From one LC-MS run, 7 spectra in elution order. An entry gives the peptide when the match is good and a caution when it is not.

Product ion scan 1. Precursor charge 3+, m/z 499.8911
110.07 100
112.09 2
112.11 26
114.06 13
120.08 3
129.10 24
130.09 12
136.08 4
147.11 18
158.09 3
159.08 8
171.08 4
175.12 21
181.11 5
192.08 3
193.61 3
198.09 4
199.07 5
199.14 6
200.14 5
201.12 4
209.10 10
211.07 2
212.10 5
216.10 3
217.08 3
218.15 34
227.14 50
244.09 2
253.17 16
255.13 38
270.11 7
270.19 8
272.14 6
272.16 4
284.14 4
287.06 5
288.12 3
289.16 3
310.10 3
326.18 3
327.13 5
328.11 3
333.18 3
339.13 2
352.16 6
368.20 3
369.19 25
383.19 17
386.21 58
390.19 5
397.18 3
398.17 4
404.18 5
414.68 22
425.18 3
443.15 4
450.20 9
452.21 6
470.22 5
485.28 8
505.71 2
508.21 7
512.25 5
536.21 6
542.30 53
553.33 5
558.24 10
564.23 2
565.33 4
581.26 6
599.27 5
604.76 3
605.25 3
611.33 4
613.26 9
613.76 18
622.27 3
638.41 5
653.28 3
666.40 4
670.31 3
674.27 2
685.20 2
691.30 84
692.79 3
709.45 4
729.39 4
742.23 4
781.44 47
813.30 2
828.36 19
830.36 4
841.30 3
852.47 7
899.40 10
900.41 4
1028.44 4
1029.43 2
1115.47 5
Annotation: 175.12 -> y1 +R, 289.16 -> y2 +N, 386.21 -> y3 +P, 193.61 -> y3^2+, 485.28 -> y4 +V, 542.30 -> y5 +G, 691.30 -> y6 +C[+45.9877], 828.36 -> y7 +H, 414.68 -> y7^2+, 899.40 -> y8 +A, 450.20 -> y8^2+, 1028.44 -> y9 +E, 1115.47 -> y10 +S, 558.24 -> y10^2+, 622.27 -> y11^2+ +Q, 255.13 -> b2 +[+26.0157]-LD, 383.19 -> b3 +Q, 470.22 -> b4 +S, 599.27 -> b5 +E, 670.31 -> b6 +A, 404.18 -> b7^2+ +H, 605.25 -> b11^2+, 158.09 -> y1-17, 272.14 -> y2-17, 368.20 -> y3-18, 369.19 -> y3-17, 674.27 -> y6-17, 505.71 -> y9-18^2+, 613.26 -> y11-18^2+, 613.76 -> y11-17^2+, 452.21 -> b4-18, 581.26 -> b5-18, 653.28 -> b6-17, 112.11 -> a1, 227.14 -> a2, 181.11 -> internal-AH-28, 198.09 -> internal-QS-18, 199.07 -> internal-SE-18, 209.10 -> internal-AH, 212.10 -> internal-PN, 216.10 -> internal-QS, 217.08 -> internal-SE, 244.09 -> internal-DQ, 270.11 -> internal-SEA-18, 287.06 -> internal-HC[+45.9877], 288.12 -> internal-SEA, 425.18 -> internal-SEAH, 443.15 -> internal-HC[+45.9877]GV, 110.07 -> H immonium, 112.09 -> R-17 immonium
Match: [+26.0157]-LDQSEAHC[+45.9877]GVPNR [35%]

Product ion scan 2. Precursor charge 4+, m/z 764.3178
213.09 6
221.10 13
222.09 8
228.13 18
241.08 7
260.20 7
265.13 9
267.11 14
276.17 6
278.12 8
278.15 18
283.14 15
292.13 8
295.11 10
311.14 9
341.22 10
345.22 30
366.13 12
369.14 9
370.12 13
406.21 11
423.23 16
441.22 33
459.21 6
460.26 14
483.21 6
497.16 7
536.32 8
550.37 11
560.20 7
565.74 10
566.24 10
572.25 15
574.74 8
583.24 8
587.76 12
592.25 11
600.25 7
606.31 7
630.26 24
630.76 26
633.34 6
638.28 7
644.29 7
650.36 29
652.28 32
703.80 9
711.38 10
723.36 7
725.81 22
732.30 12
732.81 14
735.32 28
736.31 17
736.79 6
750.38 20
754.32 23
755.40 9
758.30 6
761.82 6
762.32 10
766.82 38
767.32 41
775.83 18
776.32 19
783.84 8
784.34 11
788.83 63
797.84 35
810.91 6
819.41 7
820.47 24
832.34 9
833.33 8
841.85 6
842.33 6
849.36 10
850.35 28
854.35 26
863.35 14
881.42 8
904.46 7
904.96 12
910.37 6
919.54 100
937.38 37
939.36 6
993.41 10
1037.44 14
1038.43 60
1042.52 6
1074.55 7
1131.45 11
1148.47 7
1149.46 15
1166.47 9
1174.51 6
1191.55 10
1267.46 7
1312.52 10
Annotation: 278.15 -> y2 +MK, 441.22 -> y3 +Y, 572.25 -> y4 +M, 735.32 -> y5 +Y, 850.35 -> y6 +D, 937.38 -> y7 +S, 1038.43 -> y8 +T, 1166.47 -> y9 +Q, 265.13 -> b2 +(+26)-TH, 459.21 -> b4 +GH, 644.29 -> b6 +GQ, 1037.44 -> b9 +TYE, 1174.51 -> b10 +H, 587.76 -> b10^2+, 652.28 -> b11^2+ +E, 725.81 -> b12^2+ +F, 754.32 -> b13^2+ +G, 797.84 -> b14^2+ +S, 863.35 -> b15^2+ +M, 630.26 -> b16^3+ +Y, 278.12 -> y4-17^2+, 832.34 -> y6-18, 833.33 -> y6-17, 1148.47 -> y9-18, 1149.46 -> y9-17, 574.74 -> y9-18^2+, 1312.52 -> y10-17, 221.10 -> b4-18^2+, 788.83 -> b14-18^2+, 854.35 -> b15-18^2+, 292.13 -> internal-YQ, 295.11 -> internal-MY, 366.13 -> internal-SDY
Match: (+26)-THGHGQTYEHEFGSMYQTSDYMYMK [45%]

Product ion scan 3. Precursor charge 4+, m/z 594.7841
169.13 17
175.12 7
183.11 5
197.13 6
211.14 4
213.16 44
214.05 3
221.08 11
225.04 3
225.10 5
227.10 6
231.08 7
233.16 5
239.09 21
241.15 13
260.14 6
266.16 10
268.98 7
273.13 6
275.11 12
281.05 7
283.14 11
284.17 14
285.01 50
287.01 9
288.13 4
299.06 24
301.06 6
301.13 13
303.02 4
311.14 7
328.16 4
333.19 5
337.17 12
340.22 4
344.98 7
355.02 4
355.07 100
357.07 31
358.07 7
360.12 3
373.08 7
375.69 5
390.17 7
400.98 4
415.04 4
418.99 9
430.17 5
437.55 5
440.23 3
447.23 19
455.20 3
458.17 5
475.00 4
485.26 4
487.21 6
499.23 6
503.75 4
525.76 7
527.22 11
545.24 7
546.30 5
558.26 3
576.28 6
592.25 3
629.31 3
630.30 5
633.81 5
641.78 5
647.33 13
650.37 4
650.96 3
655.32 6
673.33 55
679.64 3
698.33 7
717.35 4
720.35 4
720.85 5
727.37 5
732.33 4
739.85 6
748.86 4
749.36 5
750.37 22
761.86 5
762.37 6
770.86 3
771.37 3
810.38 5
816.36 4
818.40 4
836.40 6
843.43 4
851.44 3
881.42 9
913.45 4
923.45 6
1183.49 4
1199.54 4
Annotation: 284.17 -> y2 +HK, 447.23 -> y3 +Y, 576.28 -> y4 +E, 673.33 -> y5 +P, 337.17 -> y5^2+, 836.40 -> y6 +Y, 732.33 -> y11^2+, 679.64 -> y15^3+, 241.15 -> b2 +(+26)-TI, 340.22 -> b3 +V, 727.37 -> b6 +SHY, 913.45 -> b7 +W, 525.76 -> b8^2+ +H, 437.55 -> b10^3+ +LM(ox), 720.35 -> b11^2+ +E, 770.86 -> b12^2+ +T, 698.33 -> b16^3+, 266.16 -> y2-18, 558.26 -> y4-18, 655.32 -> y5-18, 328.16 -> y5-18^2+, 816.36 -> y12-18^2+, 546.30 -> b5-18, 761.86 -> b12-18^2+, 213.16 -> a2, 390.17 -> internal-LM(ox)E, 430.17 -> internal-EYH, 527.22 -> internal-HLM(ox)E, 720.85 -> b11^2+ isotope, 771.37 -> b12^2+ isotope
Match: (+26)-TIVSHYWHLM(ox)ETYPEYHK [80%]

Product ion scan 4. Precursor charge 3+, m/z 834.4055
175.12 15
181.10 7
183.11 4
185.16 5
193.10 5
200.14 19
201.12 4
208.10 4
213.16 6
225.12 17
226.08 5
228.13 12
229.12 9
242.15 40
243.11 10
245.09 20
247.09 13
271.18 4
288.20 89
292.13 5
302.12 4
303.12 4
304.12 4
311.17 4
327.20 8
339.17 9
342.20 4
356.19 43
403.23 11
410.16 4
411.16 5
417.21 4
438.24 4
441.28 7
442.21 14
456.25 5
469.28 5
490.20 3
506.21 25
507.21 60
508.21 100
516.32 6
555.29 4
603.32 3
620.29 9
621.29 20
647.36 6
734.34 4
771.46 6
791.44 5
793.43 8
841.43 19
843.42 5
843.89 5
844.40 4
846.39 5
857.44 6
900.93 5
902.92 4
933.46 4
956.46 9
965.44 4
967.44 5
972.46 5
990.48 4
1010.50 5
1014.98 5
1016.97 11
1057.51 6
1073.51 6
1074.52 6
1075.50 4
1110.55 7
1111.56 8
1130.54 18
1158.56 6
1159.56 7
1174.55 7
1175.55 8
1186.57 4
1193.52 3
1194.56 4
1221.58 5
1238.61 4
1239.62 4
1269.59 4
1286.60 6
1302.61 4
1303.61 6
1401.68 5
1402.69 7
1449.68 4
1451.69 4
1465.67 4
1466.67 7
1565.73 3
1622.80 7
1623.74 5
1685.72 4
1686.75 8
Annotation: no ion series assigned
Match: no reliable match

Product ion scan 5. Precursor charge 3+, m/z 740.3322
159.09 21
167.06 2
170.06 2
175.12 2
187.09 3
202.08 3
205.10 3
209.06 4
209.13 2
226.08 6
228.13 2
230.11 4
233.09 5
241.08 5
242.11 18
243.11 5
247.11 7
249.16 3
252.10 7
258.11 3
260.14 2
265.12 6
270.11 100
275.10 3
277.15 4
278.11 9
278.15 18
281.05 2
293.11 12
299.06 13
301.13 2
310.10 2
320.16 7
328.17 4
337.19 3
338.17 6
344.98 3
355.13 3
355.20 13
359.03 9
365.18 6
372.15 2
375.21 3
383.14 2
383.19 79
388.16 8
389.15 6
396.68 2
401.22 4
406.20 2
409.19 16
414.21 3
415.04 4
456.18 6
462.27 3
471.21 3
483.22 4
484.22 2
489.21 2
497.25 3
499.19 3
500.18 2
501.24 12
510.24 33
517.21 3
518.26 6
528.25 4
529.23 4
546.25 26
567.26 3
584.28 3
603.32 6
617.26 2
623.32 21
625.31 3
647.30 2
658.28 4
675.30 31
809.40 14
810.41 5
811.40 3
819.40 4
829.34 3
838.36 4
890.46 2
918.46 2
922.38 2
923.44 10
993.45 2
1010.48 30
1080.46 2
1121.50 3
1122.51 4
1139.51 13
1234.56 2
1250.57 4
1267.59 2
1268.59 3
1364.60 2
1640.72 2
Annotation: 278.15 -> y2 +MK, 409.19 -> y3 +M, 205.10 -> y3^2+, 510.24 -> y4 +T, 623.32 -> y5 +L, 809.40 -> y6 +W, 923.44 -> y7 +N, 1010.48 -> y8 +S, 1139.51 -> y9 +E, 1267.59 -> y10 +Q, 270.11 -> b2 +(+26)-EN, 383.19 -> b3 +I, 546.25 -> b4 +Y, 675.30 -> b5 +E, 838.36 -> b6 +Y, 1080.46 -> b8 +NQ, 260.14 -> y2-18, 993.45 -> y8-17, 1121.50 -> y9-18, 1364.60 -> y11-17, 252.10 -> b2-18, 365.18 -> b3-18, 528.25 -> b4-18, 529.23 -> b4-17, 242.11 -> a2, 355.20 -> a3, 518.26 -> a4, 647.30 -> a5, 202.08 -> internal-SN, 228.13 -> internal-NI, 230.11 -> internal-QE-28, 233.09 -> internal-TM, 243.11 -> internal-NQ, 249.16 -> internal-IY-28, 258.11 -> internal-QE, 265.12 -> internal-YE-28, 275.10 -> internal-YE-18, 277.15 -> internal-IY, 278.11 -> internal-YN, 293.11 -> internal-YE, 301.13 -> internal-NW, 372.15 -> internal-NQE, 388.16 -> internal-SNW, 401.22 -> internal-WLT, 406.20 -> internal-IYE, 414.21 -> internal-NWL, 456.18 -> internal-YEY, 159.09 -> W immonium, 1268.59 -> y10 isotope
Match: (+26)-ENIYEYNQESNWLTMMK [90%]
Modifications: an acetaldehyde adduct on the N-terminus
Mass error: +1.7 ppm
Species: Drosophila melanogaster
Order taken from the database: E1-N2, M16-K17

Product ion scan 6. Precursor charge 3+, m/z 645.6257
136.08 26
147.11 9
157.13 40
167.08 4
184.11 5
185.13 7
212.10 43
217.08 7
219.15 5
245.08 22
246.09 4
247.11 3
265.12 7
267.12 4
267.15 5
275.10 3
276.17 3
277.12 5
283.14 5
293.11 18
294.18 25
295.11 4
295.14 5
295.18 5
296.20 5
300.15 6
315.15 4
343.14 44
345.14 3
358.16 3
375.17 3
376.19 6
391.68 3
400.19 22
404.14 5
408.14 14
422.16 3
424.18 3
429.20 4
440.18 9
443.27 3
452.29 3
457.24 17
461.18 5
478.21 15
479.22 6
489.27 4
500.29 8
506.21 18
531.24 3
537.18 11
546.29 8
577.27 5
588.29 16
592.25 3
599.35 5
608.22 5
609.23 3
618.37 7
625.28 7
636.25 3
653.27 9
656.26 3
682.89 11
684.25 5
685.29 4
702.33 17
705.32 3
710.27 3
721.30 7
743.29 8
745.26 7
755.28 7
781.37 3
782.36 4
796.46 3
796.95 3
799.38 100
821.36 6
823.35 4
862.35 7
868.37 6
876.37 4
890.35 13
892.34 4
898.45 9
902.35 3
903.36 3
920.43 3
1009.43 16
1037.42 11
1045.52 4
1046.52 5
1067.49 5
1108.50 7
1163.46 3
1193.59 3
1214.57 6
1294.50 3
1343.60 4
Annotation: 147.11 -> y1 +K, 294.18 -> y2 +F, 457.24 -> y3 +Y, 588.29 -> y4 +M, 702.33 -> y5 +N, 799.38 -> y6 +P, 400.19 -> y6^2+, 898.45 -> y7 +V, 1045.52 -> y8 +F, 185.13 -> b2 +AI, 300.15 -> b3 +D, 429.20 -> b4 +E, 743.29 -> b6 +YE(na), 890.35 -> b7 +F, 1037.42 -> b8 +F, 276.17 -> y2-18, 782.36 -> y6-17, 391.68 -> y6-17^2+, 157.13 -> a2, 862.35 -> a7, 1009.43 -> a8, 343.14 -> internal-PNM, 358.16 -> internal-IDE, 408.14 -> internal-DEY, 506.21 -> internal-PNMY, 609.23 -> internal-YE(na)FF, 653.27 -> internal-PNMYF, 136.08 -> Y immonium, 1046.52 -> y8 isotope
Match: AIDEYEFFVPNMYFK with a sodium ion in place of a proton (+21.982 Da) (unlocalised) [90%]
Species: Drosophila melanogaster

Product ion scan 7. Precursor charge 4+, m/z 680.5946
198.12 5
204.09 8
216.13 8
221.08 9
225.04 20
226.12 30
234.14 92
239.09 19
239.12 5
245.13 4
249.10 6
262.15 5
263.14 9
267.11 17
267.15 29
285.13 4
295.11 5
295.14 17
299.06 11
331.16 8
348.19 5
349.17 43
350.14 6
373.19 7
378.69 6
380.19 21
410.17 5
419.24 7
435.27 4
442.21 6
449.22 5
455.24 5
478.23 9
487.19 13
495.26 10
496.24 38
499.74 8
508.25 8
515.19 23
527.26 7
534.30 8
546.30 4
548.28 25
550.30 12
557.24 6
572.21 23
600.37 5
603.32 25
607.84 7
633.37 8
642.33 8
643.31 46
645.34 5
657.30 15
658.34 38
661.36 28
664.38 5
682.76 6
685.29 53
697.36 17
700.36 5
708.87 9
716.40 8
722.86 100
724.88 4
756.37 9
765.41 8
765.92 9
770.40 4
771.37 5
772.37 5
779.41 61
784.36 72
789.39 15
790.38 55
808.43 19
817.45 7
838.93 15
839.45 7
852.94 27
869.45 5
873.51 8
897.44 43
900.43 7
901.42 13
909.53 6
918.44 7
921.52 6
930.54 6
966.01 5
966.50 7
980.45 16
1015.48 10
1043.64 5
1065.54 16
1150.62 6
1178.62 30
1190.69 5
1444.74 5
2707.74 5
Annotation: 234.14 -> y2 +SK, 349.17 -> y3 +N(deam), 496.24 -> y4 +F, 643.31 -> y5 +F, 790.38 -> y6 +F, 918.44 -> y7 +Q, 1015.48 -> y8 +P, 508.25 -> y8^2+, 771.37 -> y12^2+, 515.19 -> b4, 572.21 -> b5 +G, 685.29 -> b6 +L, 784.36 -> b7 +V, 897.44 -> b8 +L, 1065.54 -> b10 +PA, 1178.62 -> b11 +I, 658.34 -> b12^2+ +H, 722.86 -> b13^2+ +E, 779.41 -> b14^2+ +I, 852.94 -> b15^2+ +F, 216.13 -> y2-18, 331.16 -> y3-18, 478.23 -> y4-18, 772.37 -> y6-18, 900.43 -> y7-18, 901.42 -> y7-17, 499.74 -> y8-17^2+, 770.40 -> b14-18^2+, 350.14 -> a3, 487.19 -> a4, 657.30 -> a6, 756.37 -> a7, 869.45 -> a8, 1150.62 -> a11, 198.12 -> internal-PQ-28, 226.12 -> internal-PQ, 239.12 -> internal-HE-28, 245.13 -> internal-FP, 249.10 -> internal-HE-18, 267.11 -> internal-HE, 267.15 -> internal-FF-28, 285.13 -> internal-FH, 295.14 -> internal-FF, 373.19 -> internal-FPQ, 380.19 -> internal-IHE, 410.17 -> internal-FFN(deam), 419.24 -> internal-PAIH, 442.21 -> internal-FFF, 455.24 -> internal-FHGL, 527.26 -> internal-HEIF, 548.28 -> internal-PAIHE, 557.24 -> internal-FFFN(deam), 661.36 -> internal-PAIHEI
Match: DDFHGLVLPAIHEIFPQFFFN(deam)SK [99%]
Modifications: deamidation on N21
Mass error: +0.4 ppm
Species: Drosophila melanogaster
Order taken from the database: D1-H4, P9-A10, S22-K23

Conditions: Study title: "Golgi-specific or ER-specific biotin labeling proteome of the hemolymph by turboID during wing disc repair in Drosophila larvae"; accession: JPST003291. Organism: Drosophila melanogaster. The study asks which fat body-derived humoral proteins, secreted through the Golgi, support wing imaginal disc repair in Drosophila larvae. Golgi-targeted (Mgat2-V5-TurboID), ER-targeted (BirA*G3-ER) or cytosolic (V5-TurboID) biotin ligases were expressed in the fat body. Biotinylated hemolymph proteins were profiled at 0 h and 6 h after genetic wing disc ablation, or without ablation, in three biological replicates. Experimental condition: material: larval hemolymph; genotype: fat body Mgat2-V5-TurboID (Golgi-targeted); treatment: wing disc ablation. The protease here was trypsin. The spectra come from Q Exactive, and fragmentation was by HCD.